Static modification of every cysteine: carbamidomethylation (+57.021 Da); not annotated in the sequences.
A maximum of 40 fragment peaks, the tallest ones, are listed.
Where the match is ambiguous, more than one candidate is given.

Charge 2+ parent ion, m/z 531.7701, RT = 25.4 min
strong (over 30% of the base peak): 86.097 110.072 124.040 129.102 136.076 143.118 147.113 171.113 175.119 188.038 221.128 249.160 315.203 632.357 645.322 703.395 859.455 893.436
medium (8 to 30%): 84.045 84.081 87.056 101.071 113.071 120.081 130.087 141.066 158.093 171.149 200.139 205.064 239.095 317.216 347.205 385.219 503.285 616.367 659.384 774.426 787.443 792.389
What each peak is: 86.097 (imm(L/I)), 87.056 (imm(N)), 158.093 (y1-NH3), 175.119 (y1), 632.357 (y6), 703.395 (y7), 774.426 (y8)
Candidate: SSNAAGGIMVR, probability 0.90
Modified residues: none
Molecular formula: C42H75N15O15S
Monoisotopic mass: 1061.5288 Da
Precursor mass error: -2.9 ppm
Explained intensity: 20%
Bond coverage: 4 of 10
From protein: Mannose-1-phosphate guanyltransferase (FRAAL2265, Q0RNH4)
Position in protein: 465-475
Measured neutral mass: 1061.526 Da
Order not fixed by the main ion series: S1-N3, G6-V10

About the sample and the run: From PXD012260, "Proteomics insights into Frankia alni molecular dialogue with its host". Sample source (organism): Frankia alni ACN14a. Recorded for this sample: strain: ACN14a. The protein sample was treated with trypsin for digestion. Instrument of acquisition: Q Exactive.